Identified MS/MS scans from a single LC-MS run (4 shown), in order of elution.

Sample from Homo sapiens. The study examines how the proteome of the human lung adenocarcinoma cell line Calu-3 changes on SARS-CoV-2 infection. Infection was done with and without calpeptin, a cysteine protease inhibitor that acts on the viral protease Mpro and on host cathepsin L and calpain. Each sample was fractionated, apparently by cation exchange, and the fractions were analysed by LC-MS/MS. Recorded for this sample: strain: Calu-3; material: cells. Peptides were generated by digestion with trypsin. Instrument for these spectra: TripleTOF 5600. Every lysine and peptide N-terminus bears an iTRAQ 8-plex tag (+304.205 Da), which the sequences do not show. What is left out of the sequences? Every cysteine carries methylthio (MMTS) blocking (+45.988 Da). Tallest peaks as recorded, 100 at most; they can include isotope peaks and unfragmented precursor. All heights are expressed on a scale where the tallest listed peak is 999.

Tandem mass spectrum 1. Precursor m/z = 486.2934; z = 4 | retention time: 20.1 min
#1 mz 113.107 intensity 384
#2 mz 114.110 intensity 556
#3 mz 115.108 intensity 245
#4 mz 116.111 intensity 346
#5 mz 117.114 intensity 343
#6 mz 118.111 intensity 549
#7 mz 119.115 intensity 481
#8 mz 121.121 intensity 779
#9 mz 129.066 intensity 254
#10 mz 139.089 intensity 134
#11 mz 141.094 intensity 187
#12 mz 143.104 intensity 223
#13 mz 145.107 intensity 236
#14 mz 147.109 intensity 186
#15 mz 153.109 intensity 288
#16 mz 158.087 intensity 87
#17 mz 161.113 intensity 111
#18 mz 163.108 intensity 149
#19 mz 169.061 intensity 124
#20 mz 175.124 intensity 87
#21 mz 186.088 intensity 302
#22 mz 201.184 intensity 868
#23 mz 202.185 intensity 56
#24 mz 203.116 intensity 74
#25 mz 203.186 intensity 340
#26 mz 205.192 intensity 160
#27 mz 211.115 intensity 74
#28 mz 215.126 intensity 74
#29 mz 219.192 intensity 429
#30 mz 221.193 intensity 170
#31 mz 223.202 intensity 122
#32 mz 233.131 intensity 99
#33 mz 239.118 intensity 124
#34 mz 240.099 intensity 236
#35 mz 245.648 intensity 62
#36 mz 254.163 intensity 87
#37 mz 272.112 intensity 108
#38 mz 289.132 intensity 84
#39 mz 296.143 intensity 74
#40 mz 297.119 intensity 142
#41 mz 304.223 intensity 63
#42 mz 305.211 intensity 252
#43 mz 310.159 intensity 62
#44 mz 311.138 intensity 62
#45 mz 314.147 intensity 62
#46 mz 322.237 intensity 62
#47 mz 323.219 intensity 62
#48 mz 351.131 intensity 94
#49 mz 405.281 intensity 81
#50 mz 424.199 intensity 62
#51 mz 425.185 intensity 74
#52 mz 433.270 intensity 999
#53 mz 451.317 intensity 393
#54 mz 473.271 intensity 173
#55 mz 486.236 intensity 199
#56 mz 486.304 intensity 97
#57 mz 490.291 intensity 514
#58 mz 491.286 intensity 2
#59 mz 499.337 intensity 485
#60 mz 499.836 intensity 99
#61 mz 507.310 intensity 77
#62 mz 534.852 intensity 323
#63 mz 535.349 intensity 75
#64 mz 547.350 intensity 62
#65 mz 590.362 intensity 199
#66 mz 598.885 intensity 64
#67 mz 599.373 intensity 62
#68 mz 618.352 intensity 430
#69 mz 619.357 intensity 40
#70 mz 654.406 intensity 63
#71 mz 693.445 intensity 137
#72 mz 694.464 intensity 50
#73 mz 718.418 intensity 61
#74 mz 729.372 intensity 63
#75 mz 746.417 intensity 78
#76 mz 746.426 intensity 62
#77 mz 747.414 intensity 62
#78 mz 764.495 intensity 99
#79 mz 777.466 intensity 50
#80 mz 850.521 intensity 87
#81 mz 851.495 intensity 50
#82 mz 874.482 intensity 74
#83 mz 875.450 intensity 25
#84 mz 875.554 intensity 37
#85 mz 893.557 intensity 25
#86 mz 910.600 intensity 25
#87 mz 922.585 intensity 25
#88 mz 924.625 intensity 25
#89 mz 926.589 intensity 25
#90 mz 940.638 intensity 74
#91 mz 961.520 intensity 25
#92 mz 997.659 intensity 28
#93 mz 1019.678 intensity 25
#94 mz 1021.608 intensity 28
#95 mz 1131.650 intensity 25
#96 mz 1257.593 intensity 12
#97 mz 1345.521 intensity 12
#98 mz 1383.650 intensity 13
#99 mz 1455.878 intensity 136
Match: QGQQQAGGKK
Estimated confidence: 99%
Precursor error: -4.1 ppm | Bonds covered: 8 of 9 | Measured neutral mass: 1941.144 Da
Labelled peaks:
ion	m/z
tag reporter	113.107
tag reporter	114.110
tag reporter	115.108
tag reporter	116.111
tag reporter	117.114
tag reporter	118.111
tag reporter	119.115
tag reporter	121.121
internal AGG	186.088
whole tag	305.211
internal GQQ	314.147
a1	405.281
b1	433.270
y1	451.317
b2-NH3	473.271
b2	490.291
y4^2	499.337
y4^2 iso1	499.836
y5^2	534.852
y5^2 iso1	535.349
internal GGK	547.350
a3	590.362
y6^2	598.885
b3	618.352
b3 iso1	619.357
y7-NH3^2	654.406
y8-NH3^2	718.418
b4	746.417
b9^2	746.426
b4 iso1	747.414
y3	940.638
y4	997.659

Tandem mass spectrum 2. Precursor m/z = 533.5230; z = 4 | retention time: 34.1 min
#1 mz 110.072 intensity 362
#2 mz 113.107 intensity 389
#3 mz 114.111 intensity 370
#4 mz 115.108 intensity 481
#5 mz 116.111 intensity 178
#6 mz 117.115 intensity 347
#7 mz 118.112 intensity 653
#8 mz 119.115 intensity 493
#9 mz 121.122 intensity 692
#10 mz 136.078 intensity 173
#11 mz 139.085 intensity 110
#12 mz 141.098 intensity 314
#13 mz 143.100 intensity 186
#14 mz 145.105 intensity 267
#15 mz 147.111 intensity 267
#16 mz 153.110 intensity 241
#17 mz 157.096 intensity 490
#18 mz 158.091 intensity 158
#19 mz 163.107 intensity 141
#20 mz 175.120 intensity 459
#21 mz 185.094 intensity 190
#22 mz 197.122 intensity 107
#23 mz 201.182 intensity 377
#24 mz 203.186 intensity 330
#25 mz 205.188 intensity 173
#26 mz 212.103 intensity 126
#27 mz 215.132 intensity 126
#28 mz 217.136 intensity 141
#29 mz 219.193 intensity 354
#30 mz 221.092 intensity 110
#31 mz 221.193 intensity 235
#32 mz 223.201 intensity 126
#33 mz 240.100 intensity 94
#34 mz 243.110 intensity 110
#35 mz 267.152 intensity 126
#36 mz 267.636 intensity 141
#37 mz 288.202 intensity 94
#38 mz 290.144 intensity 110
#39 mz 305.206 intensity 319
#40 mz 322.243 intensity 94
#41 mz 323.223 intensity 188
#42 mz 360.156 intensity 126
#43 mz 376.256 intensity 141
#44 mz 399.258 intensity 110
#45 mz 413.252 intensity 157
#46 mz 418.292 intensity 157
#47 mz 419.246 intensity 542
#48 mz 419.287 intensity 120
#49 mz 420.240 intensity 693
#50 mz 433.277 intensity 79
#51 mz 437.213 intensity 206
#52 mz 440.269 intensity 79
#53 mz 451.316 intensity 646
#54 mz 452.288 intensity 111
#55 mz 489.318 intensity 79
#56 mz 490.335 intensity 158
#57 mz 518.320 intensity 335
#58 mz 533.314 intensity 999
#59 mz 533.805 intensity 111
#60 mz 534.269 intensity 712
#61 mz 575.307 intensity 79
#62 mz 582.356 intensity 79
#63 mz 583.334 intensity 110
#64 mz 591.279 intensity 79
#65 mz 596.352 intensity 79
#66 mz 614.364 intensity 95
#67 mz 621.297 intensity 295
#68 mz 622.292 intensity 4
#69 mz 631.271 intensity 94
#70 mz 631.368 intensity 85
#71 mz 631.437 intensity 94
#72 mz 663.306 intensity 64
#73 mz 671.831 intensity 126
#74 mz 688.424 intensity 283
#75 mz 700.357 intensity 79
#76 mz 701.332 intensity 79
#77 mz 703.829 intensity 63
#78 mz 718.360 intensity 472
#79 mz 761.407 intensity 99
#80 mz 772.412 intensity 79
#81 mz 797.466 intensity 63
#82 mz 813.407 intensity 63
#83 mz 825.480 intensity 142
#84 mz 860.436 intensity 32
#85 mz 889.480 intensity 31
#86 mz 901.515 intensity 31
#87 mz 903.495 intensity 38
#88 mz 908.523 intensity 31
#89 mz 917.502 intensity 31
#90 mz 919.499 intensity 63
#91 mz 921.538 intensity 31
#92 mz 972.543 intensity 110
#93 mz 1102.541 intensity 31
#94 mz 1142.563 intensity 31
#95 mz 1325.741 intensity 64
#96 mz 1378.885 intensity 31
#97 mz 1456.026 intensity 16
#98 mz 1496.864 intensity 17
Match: NVLGHM(ox)QQGGAPSPFDR
Estimated confidence: 99%
Precursor error: +2.1 ppm | Bonds covered: 12 of 16 | Measured neutral mass: 2130.063 Da
Labelled peaks:
ion	m/z
immonium H	110.072
tag reporter	113.107
tag reporter	114.111
tag reporter	115.108
tag reporter	116.111
tag reporter	117.115
tag reporter	118.112
tag reporter	119.115
tag reporter	121.122
y1-NH3	158.091
y1	175.120
internal QGG	243.110
y4^2	267.636
y2	290.144
internal PFD	360.156
b5^2	413.252
b1	419.246
y3	437.213
a2	490.335
b2	518.320
y5	621.297
b10^2	671.831
b4	688.424
y6-NH3	701.332
y6	718.360
b5	825.480
b6-CH4SO	908.523
b6	972.543

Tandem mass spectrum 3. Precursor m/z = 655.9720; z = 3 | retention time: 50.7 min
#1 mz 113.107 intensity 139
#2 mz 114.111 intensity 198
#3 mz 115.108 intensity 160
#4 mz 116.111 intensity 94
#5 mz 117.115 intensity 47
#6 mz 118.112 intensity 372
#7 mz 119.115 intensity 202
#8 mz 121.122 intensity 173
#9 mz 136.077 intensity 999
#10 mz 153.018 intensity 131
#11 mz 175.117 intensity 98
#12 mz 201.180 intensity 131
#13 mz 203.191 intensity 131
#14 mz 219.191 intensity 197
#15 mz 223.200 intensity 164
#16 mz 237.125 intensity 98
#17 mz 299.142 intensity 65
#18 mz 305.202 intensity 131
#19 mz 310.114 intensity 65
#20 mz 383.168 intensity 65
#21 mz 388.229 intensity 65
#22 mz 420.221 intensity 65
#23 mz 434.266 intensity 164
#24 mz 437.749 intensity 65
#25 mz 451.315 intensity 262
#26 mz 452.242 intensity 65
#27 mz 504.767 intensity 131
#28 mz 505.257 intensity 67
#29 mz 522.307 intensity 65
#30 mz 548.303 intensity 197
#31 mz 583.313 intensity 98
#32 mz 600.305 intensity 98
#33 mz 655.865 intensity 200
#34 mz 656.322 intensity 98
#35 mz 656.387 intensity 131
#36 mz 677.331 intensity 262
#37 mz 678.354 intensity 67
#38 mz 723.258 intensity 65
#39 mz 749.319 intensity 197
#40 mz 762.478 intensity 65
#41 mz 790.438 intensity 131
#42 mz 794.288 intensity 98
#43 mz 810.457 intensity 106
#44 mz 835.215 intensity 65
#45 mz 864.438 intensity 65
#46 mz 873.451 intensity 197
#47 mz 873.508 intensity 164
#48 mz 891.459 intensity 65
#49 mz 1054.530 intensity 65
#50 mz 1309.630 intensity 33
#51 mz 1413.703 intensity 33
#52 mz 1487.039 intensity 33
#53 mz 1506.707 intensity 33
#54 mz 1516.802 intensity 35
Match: ENELTYYCCK
Estimated confidence: 99%
Precursor error: -1.2 ppm | Bonds covered: 8 of 9 | Measured neutral mass: 1964.894 Da
Labelled peaks:
ion	m/z
tag reporter	113.107
tag reporter	114.111
tag reporter	115.108
tag reporter	116.111
tag reporter	117.115
tag reporter	118.112
tag reporter	119.115
tag reporter	121.122
immonium Y	136.077
y1	451.315
b2	548.303
y2	600.305
b3	677.331
y3	749.319
b4	790.438
b5-H2O	873.451
b5	891.459
b6	1054.530

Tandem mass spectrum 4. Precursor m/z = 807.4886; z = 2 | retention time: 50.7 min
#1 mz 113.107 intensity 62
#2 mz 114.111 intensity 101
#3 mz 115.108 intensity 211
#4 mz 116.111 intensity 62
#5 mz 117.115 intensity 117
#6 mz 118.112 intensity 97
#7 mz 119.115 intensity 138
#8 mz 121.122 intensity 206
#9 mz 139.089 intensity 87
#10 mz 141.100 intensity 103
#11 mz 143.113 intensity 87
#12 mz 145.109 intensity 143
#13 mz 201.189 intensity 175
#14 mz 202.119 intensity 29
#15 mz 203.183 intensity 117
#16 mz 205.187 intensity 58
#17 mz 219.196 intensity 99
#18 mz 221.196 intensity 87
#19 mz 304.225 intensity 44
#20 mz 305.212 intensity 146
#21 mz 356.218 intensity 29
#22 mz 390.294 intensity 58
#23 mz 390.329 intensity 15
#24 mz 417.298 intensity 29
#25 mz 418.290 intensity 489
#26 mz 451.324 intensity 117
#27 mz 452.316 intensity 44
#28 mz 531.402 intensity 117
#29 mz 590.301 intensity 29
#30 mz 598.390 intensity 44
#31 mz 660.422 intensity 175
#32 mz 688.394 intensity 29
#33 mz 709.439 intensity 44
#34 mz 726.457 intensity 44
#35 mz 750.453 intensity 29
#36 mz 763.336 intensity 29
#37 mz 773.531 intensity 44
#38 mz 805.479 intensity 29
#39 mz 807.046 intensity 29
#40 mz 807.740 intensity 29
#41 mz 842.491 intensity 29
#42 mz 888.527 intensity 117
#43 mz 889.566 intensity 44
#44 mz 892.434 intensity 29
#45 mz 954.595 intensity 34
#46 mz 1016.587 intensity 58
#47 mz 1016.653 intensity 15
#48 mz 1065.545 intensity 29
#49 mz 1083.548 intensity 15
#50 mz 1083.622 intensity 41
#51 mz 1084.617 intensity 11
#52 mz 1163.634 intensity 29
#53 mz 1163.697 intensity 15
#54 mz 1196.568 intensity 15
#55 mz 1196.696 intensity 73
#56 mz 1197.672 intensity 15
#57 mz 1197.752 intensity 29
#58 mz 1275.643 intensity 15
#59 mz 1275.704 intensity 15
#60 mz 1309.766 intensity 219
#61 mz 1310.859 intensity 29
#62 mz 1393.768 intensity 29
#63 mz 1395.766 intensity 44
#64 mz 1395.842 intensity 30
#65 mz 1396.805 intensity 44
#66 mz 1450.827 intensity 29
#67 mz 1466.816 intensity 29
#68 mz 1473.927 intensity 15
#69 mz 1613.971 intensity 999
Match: ILELDQFK
Estimated confidence: 95%
Precursor error: -1.4 ppm | Bonds covered: 6 of 7 | Measured neutral mass: 1612.963 Da
Labelled peaks:
ion	m/z
tag reporter	113.107
tag reporter	114.111
tag reporter	115.108
tag reporter	116.111
tag reporter	117.115
tag reporter	118.112
tag reporter	119.115
tag reporter	121.122
whole tag	305.212
internal LEL	356.218
b1	418.290
y1	451.324
y2	598.390
b3	660.422
y3	726.457
b5	888.527
b6	1016.587
y6	1083.622
y6 iso1	1084.617
y7	1196.696
prec	1613.971